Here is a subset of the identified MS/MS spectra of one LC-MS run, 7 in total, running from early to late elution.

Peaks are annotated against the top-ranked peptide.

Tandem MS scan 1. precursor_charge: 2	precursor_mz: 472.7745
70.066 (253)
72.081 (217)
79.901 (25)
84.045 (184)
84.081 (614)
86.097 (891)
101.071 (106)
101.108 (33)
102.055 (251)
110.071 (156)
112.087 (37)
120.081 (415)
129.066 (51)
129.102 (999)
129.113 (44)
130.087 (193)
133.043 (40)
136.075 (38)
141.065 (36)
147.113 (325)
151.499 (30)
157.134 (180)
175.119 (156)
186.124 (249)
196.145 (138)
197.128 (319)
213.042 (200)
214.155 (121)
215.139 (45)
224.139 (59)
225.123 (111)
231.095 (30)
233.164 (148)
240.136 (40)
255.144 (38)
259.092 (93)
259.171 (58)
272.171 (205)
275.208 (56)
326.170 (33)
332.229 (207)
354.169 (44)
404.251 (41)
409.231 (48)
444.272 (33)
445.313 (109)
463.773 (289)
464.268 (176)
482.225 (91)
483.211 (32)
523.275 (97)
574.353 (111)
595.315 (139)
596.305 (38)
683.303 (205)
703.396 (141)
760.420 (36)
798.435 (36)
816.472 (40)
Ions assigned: 147.113 [y1 +K], 275.208 [y2 +K], 332.229 [y3 +G], 445.313 [y4 +I], 574.353 [y5 +E], 703.396 [y6 +E], 816.472 [y7 +L], 798.435 [b7], 129.102 [y1-H2O], 130.087 [y1-NH3], 224.139 [b2-H2O], 225.123 [b2-NH3], 354.169 [b3-NH3], 482.225 [b4-H2O], 483.211 [b4-NH3], 595.315 [b5-H2O], 101.071 [a1], 214.155 [a2], 463.773 [parent-H2O^2], 84.045 [E-H2O immonium], 84.081 [K-NH3 immonium], 86.097 [L/I immonium], 101.108 [K immonium], 102.055 [E immonium]
Likeliest peptide: QLEEIGKK, secure
Modified residues: none | Theoretical neutral mass: 943.5338 Da | Measured neutral mass: 943.534 Da

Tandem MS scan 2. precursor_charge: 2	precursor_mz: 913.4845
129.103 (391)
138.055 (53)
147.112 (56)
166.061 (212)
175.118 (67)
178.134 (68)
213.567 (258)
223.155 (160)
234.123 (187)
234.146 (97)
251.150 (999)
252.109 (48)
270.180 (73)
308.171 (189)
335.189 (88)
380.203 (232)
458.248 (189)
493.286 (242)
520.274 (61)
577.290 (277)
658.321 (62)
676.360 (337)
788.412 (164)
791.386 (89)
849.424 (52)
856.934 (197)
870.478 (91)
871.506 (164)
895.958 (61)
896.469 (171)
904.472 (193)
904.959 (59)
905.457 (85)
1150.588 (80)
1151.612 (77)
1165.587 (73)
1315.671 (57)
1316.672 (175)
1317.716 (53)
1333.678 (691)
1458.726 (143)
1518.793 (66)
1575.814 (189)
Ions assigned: 147.112 [y1 +K], 234.146 [y2 +S], 335.189 [y3 +T], 520.274 [y6 +GGA], 577.290 [y7 +G], 676.360 [y8 +V], 791.386 [y9 +D], 904.472 [y10 +L], 1165.587 [y12 +NF], 1333.678 [y14 +PA], 1518.793 [y16 +GK], 1575.814 [y17 +G], 788.412 [y17^2], 856.934 [y18^2 +H], 251.150 [b2 +LH], 308.171 [b3 +G], 493.286 [b5 +GK], 1150.588 [b11], 129.103 [y1-H2O], 1315.671 [y14-H2O], 1316.672 [y14-NH3], 905.457 [b9-NH3], 223.155 [a2], 904.959 [parent-NH3^2], 252.109 [int(HGG)], 380.203 [int(HGGK)], 658.321 [int(PANFLD)]
Likeliest peptide: LHGGKPANFLDVGGGATSK, secure
Modified residues: none | Theoretical neutral mass: 1824.9482 Da | Measured neutral mass: 1824.954 Da

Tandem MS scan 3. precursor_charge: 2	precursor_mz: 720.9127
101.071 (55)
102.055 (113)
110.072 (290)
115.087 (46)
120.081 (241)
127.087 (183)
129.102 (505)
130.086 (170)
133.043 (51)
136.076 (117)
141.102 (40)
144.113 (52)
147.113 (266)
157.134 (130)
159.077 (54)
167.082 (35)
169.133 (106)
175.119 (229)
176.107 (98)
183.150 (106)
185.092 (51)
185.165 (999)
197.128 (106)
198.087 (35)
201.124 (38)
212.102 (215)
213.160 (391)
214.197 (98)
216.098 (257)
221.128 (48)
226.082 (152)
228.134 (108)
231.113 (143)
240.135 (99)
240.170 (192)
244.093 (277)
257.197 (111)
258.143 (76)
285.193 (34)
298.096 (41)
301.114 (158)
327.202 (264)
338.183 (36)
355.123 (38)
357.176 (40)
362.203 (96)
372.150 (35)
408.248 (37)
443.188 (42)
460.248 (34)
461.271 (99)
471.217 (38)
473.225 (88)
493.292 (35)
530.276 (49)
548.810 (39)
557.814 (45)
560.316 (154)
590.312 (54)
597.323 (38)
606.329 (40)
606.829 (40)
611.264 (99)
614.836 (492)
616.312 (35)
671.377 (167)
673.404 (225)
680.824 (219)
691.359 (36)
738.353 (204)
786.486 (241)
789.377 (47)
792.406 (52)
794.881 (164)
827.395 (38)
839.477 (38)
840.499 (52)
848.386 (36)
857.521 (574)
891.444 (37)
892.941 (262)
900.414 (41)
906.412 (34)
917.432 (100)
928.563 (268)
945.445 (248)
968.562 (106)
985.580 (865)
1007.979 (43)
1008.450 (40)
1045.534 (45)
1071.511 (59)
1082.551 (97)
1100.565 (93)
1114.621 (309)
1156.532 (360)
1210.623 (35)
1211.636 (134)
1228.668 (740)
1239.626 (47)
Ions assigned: 147.113 [y1 +K], 560.316 [y4 +RQE], 673.404 [y5 +L], 786.486 [y6 +L], 857.521 [y7 +A], 928.563 [y8 +A], 985.580 [y9 +G], 493.292 [y9^2], 1114.621 [y10 +E], 557.814 [y10^2], 1228.668 [y11 +N], 614.836 [y11^2], 671.377 [y12^2 +I], 213.160 [b2 +VI], 327.202 [b3 +N], 129.102 [y1-H2O], 130.086 [y1-NH3], 258.143 [y2-H2O], 840.499 [y7-NH3], 548.810 [y10-H2O^2], 1211.636 [y11-NH3], 185.165 [a2], 216.098 [int(NE-CO)], 226.082 [int(NE-H2O)], 228.134 [int(IN)], 244.093 [int(NE)], 301.114 [int(NEG)], 357.176 [int(INE)], 372.150 [int(NEGA)], 101.071 [Q immonium], 102.055 [E immonium]
Likeliest peptide: VINEGAALLRQEK, secure
Modified residues: none | Theoretical neutral mass: 1439.8096 Da | Measured neutral mass: 1439.811 Da

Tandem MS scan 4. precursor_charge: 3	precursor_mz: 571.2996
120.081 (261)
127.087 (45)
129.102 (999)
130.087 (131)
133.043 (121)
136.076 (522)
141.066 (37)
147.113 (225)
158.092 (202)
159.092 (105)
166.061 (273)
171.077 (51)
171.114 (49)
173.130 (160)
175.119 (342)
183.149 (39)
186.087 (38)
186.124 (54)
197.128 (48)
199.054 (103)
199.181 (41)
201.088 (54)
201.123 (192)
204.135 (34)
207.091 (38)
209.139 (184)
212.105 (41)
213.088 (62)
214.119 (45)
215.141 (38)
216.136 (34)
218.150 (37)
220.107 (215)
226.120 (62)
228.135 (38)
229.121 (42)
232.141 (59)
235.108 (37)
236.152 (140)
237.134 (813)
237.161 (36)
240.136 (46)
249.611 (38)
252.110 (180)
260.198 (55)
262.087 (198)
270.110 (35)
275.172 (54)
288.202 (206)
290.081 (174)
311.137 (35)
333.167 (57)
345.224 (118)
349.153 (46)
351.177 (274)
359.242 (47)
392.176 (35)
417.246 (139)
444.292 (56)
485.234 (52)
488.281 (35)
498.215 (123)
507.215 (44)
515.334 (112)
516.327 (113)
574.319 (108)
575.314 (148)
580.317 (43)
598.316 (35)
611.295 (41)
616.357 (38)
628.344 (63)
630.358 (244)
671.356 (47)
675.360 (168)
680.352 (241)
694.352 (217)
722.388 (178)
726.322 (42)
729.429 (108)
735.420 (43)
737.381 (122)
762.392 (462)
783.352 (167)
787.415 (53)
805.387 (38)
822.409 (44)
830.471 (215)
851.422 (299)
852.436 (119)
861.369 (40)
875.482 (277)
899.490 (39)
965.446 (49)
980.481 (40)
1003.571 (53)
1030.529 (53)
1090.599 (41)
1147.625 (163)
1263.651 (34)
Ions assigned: 147.113 [y1 +K], 218.150 [y2 +A], 275.172 [y3 +G], 417.246 [y5 +AA], 630.358 [y7 +NV], 729.429 [y8 +V], 830.471 [y9 +T], 237.134 [b2 +HV], 351.177 [b3 +N], 498.215 [b4 +M[+15.9949]], 249.611 [b4^2], 611.295 [b5 +L], 726.322 [b6 +D], 783.352 [b7 +G], 392.176 [b7^2], 129.102 [y1-H2O], 130.087 [y1-NH3], 201.123 [y2-NH3], 333.167 [b3-H2O], 965.446 [b9-H2O], 209.139 [a2]
Likeliest peptide: HVNM[+15.9949]LDGVTVNVAAGAK, secure
Modified residues: oxidation on M4 | Theoretical neutral mass: 1710.8723 Da | Measured neutral mass: 1710.877 Da

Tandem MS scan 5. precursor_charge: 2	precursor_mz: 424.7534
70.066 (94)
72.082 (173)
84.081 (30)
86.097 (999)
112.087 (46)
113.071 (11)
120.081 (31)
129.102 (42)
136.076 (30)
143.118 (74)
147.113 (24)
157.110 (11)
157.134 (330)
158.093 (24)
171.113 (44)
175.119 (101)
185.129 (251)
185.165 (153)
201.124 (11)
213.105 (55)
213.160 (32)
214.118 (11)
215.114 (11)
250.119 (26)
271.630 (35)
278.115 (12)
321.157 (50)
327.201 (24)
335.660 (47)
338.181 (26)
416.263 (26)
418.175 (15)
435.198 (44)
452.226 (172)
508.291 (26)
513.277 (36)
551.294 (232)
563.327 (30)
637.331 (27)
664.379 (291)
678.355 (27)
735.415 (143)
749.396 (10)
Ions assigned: 175.119 [y1 +R], 338.181 [y2 +Y], 452.226 [y3 +N], 551.294 [y4 +V], 664.379 [y5 +L], 735.415 [y6 +A], 185.129 [b2 +LA], 157.110 [y1-H2O], 158.093 [y1-NH3], 321.157 [y2-NH3], 435.198 [y3-NH3], 157.134 [a2], 185.165 [int(LV-CO)], 213.160 [int(LV)], 214.118 [int(VN)], 250.119 [int(NY-CO)], 278.115 [int(NY)], 327.201 [int(LVN)], 72.082 [V immonium], 86.097 [L/I immonium], 112.087 [R-NH3 immonium], 136.076 [Y immonium]
Likeliest peptide: LALVNYR, secure
Modified residues: none | Theoretical neutral mass: 847.4916 Da | Measured neutral mass: 847.492 Da

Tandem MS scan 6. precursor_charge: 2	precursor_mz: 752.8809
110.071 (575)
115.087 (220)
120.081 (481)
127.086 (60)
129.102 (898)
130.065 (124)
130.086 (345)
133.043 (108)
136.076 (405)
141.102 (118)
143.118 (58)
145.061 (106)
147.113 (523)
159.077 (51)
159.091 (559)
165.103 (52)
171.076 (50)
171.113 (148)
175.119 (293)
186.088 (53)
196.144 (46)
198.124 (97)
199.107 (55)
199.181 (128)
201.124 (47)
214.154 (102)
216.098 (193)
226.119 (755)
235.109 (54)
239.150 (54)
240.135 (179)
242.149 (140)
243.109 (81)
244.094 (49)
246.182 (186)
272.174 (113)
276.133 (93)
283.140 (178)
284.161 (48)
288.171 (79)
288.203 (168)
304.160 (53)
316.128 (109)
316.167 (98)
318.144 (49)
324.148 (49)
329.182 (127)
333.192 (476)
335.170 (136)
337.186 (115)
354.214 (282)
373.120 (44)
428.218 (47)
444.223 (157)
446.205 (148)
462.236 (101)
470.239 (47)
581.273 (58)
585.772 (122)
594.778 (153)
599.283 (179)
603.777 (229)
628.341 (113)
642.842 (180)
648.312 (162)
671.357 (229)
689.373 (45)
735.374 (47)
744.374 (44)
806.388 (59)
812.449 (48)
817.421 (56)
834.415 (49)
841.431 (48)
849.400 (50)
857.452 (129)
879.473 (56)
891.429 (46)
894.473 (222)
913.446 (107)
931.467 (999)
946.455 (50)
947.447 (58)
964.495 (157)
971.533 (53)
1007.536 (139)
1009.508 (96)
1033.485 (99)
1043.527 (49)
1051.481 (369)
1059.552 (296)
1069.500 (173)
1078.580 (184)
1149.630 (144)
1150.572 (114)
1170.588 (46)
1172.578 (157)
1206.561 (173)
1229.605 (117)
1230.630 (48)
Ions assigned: 147.113 [y1 +K], 333.192 [y2 +W], 462.236 [y3 +E], 648.312 [y4 +W], 834.415 [y6 +SV], 931.467 [y7 +P], 1059.552 [y8 +K], 642.842 [y10^2 +PQ], 318.144 [b3 +YGP], 446.205 [b4 +Q], 671.357 [b6 +KP], 857.452 [b8 +SV], 1043.527 [b9 +W], 1172.578 [b10 +E], 129.102 [y1-H2O], 130.086 [y1-NH3], 316.167 [y2-NH3], 444.223 [y3-H2O], 913.446 [y7-H2O], 1170.588 [y9-NH3], 744.374 [parent-NH3^2], 283.140 [int(GPQ)], 284.161 [int(PSV)], 354.214 [int(PQK)], 470.239 [int(PSVW)], 599.283 [int(PSVWE)], 136.076 [Y immonium], 159.091 [W immonium]
Likeliest peptide: YGPQKPSVWEWK, secure
Modified residues: none | Theoretical neutral mass: 1503.7510 Da | Measured neutral mass: 1503.747 Da

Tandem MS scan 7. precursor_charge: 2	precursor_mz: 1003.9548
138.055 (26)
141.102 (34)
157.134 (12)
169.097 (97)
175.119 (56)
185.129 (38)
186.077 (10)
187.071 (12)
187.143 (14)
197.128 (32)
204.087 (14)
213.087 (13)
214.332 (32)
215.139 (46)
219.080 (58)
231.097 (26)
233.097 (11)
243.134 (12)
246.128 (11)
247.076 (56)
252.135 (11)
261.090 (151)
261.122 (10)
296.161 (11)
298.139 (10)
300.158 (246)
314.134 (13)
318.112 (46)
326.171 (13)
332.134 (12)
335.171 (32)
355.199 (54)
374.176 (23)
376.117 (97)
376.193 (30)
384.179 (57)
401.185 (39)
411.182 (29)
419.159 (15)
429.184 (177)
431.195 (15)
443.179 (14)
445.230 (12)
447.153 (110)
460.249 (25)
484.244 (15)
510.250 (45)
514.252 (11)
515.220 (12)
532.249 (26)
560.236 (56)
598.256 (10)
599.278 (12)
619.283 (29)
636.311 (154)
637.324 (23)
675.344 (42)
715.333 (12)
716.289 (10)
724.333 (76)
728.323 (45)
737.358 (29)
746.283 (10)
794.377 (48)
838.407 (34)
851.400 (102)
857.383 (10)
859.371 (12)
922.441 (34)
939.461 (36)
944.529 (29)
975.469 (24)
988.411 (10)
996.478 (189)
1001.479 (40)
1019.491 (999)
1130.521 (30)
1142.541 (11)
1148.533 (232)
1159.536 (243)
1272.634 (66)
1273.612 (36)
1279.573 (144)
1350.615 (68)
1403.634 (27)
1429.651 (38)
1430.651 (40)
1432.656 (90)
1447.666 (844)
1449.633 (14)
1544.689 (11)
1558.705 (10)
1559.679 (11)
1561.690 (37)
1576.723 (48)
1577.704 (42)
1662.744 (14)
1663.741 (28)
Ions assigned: 175.119 [y1 +R], 376.193 [y3 +SN], 636.311 [y5 +PY], 737.358 [y6 +T], 794.377 [y7 +G], 851.400 [y8 +G], 922.441 [y9 +A], 1019.491 [y10 +P], 510.250 [y10^2], 1148.533 [y11 +E], 1279.573 [y12 +M], 1350.615 [y13 +A], 1447.666 [y14 +P], 724.333 [y14^2], 1576.723 [y15 +E], 185.129 [b2 +IA], 300.158 [b3 +D], 431.195 [b4 +M], 560.236 [b5 +E], 728.323 [b7 +PA], 859.371 [b8 +M], 988.411 [b9 +E], 619.283 [y5-NH3], 1001.479 [y10-H2O], 1130.521 [y11-H2O], 1429.651 [y14-H2O], 1430.651 [y14-NH3], 715.333 [y14-H2O^2], 1558.705 [y15-H2O], 1559.679 [y15-NH3], 157.134 [a2], 141.102 [int(PA-CO)], 169.097 [int(PA)], 187.071 [int(AD)], 219.080 [int(DM-CO)], 233.097 [int(ME-CO)], 247.076 [int(DM)], 261.090 [int(ME)], 261.122 [int(PY)], 298.139 [int(EPA)], 318.112 [int(ADM)], 376.117 [int(DME)], 447.153 [int(ADME)]
Likeliest peptide: IADMEPAMEPAGGTPYSNR, secure
Modified residues: none | Theoretical neutral mass: 2005.8874 Da | Measured neutral mass: 2005.895 Da
Probably co-isolated: ITETEC[+57.0215]IYGTYSQGVER, charge 2, m/z 1003.46; its peaks: 215.139 [b2], 445.230 [b4], 460.249 [y4], 675.344 [y6], 838.407 [y7], 996.478 [y9], 1159.536 [y10], 1432.656 [y12], 1561.690 [y13], 1662.744 [y14]

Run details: Species sampled: Dreissena polymorpha. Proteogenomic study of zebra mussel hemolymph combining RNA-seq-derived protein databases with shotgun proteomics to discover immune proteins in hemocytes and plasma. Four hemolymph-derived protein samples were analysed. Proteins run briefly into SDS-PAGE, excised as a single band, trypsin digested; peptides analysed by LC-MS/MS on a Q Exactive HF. The protein sample was treated with trypsin for digestion.